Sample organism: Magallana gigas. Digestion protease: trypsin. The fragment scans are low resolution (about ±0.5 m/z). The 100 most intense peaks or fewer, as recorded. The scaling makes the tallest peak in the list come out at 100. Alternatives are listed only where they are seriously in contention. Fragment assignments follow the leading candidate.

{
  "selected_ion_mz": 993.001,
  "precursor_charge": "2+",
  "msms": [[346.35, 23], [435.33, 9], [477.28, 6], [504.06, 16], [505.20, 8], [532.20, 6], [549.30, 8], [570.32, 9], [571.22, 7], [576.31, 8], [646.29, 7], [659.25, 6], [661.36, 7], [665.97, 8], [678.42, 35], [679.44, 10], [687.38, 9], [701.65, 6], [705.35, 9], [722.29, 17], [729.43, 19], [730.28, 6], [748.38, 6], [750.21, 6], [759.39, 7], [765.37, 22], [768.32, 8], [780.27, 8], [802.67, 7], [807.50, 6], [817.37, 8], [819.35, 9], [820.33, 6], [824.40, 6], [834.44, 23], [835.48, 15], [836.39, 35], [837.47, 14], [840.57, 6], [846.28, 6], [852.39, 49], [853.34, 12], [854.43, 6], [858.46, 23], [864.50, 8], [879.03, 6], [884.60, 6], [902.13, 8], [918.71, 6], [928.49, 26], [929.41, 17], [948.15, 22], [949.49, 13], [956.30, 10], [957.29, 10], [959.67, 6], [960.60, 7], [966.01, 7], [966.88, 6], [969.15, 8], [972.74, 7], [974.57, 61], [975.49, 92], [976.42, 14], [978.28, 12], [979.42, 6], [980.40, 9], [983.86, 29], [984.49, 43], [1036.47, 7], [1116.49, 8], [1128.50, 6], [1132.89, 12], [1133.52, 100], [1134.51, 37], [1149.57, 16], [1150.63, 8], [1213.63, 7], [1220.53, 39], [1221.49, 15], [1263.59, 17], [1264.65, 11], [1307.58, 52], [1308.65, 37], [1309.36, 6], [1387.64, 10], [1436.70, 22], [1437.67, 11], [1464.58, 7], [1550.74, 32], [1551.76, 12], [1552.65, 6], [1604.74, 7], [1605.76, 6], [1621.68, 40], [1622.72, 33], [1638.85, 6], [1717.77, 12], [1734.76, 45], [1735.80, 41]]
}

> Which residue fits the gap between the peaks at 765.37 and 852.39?
Here the gap is 87.02, a match for serine (S) with its residue mass of 87.03.

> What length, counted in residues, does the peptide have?
19 residues.

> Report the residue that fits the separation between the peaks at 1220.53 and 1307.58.
Between the peaks lies a gap of 87.05, matching serine (S), for which the residue mass is 87.03.

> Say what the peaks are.
b4 (435.33) | b5-NH3 (532.20) | b5 (549.30) | b6-NH3 (661.36) | b6 (678.42) | b6 M+1 (679.44) | y7-NH3 (705.35) | y7 (722.29) | b7-NH3 (748.38) | b7 (765.37) | y8-NH3 (819.35) | a8 (824.40) | b8-H2O (834.44) | b8-H2O M+1 (835.48) | y8 (836.39) | y8 M+1 (837.47) | b8 (852.39) | b8 M+1 (853.34) | y9 or b9 (949.49) | parent-H2O++ (983.86) | y11-NH3 (1116.49) | y11 (1133.52) | y11 M+1 (1134.51) | b11 (1149.57) | b11 M+1 (1150.63) | y12 (1220.53) | y12 M+1 (1221.49) | b12 (1263.59) | b12 M+1 (1264.65) | y13 (1307.58) | y13 M+1 (1308.65) | y14 (1436.70) | y14 M+1 (1437.67) | b14 (1464.58) | y15 (1550.74) | y16-NH3 (1604.74) | y16-NH3 M+1 (1605.76) | y16 (1621.68) | y16 M+1 (1622.72) | b16 (1638.85) | y17-NH3 (1717.77) | y17 (1734.76) | y17 M+1 (1735.80)

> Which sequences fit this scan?
HLIANESSPSLNSNSSSIK, 0.99

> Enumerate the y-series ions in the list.
y7, y8, y11, y12, y13, y14, y15, y16 and y17.

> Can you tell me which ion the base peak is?
Identity of m/z 1133.52: y11 - the last 11 residues (PSLNSNSSSIK), charge 1+.

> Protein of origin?
Anion exchange protein (A0A8W8KXZ1), residues 1094 to 1112 (not unique: other genes encoding it, 1).